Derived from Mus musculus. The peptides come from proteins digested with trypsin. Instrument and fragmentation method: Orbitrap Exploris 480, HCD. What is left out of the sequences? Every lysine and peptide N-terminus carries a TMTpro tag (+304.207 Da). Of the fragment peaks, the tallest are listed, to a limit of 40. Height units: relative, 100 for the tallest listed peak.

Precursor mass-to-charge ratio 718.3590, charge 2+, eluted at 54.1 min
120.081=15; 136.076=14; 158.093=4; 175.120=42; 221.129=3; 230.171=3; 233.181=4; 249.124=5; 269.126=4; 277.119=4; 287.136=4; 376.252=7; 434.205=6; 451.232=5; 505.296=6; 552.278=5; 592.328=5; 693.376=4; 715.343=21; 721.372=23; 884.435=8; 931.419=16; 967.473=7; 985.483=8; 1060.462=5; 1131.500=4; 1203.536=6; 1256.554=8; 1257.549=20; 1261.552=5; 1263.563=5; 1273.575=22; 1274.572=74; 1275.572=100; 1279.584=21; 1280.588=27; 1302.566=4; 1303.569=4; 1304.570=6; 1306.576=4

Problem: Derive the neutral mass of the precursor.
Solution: 1434.703 Da, the result of (m/z minus 1.00728) times 2.

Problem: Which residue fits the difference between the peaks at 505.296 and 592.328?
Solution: Gap: 87.032 | Match: serine (S) | Residue mass: 87.032

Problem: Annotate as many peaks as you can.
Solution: 120.081 is Imm-F | 136.076 is Imm-Y | 158.093 is y1-NH3 | 175.120 is y1 | 287.136 is y2-NH3 | 376.252 is b1 | 434.205 is y3-NH3 | 451.232 is y3 | 505.296 is b2 | 552.278 is y4 | 592.328 is b3 | 693.376 is a4 | 715.343 is y5 | 721.372 is b4 | 884.435 is b5 | 931.419 is y7 | 967.473 is b6-H2O | 985.483 is b6 | 1060.462 is y8

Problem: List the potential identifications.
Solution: AESEYTFER
Estimated probability: 0.99

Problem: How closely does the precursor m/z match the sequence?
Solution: Against the calculated m/z of 718.3549, the error is +5.8 ppm.

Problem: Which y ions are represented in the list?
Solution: y1, y3, y4, y5, y7 and y8.

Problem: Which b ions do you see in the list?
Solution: b1, b2, b3, b4, b5 and b6.

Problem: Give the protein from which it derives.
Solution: FERM, ARHGEF and pleckstrin domain-containing protein 1 (Farp1, F8VPU2), residues 1014 to 1022.